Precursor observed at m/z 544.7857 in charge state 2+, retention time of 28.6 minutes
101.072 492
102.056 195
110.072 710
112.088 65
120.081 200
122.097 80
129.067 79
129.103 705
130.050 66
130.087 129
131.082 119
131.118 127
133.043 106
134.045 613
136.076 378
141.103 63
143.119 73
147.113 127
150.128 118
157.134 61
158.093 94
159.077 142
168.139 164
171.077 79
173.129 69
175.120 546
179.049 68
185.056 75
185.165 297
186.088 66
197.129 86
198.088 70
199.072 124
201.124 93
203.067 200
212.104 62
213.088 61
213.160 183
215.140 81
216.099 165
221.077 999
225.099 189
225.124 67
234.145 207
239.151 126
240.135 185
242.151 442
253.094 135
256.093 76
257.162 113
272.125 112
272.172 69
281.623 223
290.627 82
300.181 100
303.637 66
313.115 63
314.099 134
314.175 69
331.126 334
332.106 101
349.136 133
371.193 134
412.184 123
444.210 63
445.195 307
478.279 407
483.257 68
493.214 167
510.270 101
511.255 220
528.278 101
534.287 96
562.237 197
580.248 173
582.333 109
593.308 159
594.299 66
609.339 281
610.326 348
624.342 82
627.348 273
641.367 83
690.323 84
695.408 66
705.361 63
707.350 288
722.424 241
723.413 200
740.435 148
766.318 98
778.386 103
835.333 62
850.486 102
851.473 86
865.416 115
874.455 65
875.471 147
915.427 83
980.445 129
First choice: QKGDVVLQSD (99%)
Mods: none | Formula: C45H77N13O18 | Calculated monoisotopic mass: 1087.5510 Da | Precursor mass error: +5.4 ppm | Backbone bonds with an ion: 6 of 9 | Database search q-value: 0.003 | Source protein: Unconventional myosin-Ic (MYO1C, O00159) | Position in protein: 988-997 | Observed mass: 1087.557 Da | Termini: one end was not made by the enzyme | Residues the ladder does not order: Q1-K2, G3-V5
Labelled peaks:
101.07: a1
134.05: y1
203.07: y2-18
221.08: y2
239.15: b2-18
240.14: b2-17
257.16: b2
272.13: int GDV
314.18: b6^2+
331.13: y3-18
332.11: y3-17
349.14: y3
371.19: int GDVV
412.18: b4-17
444.21: y4-18
445.20: y4-17
510.27: b5-18
511.26: b5-17
528.28: b5
609.34: b6-18
610.33: b6-17
627.35: b6
722.42: b7-18
740.44: b7
850.49: b8-18

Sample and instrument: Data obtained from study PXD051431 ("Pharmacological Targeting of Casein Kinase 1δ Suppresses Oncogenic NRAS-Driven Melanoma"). The sample under study is from Homo sapiens. Sample conditions: strain: SK-MEL-103; material: cells; treatment: bait: FLAG-S-NRAS Q61R; extract: tandem affinity purification (anti-FLAG then S-protein). The enzyme used for digestion was trypsin. MS/MS on Q Exactive, fragmentation by HCD.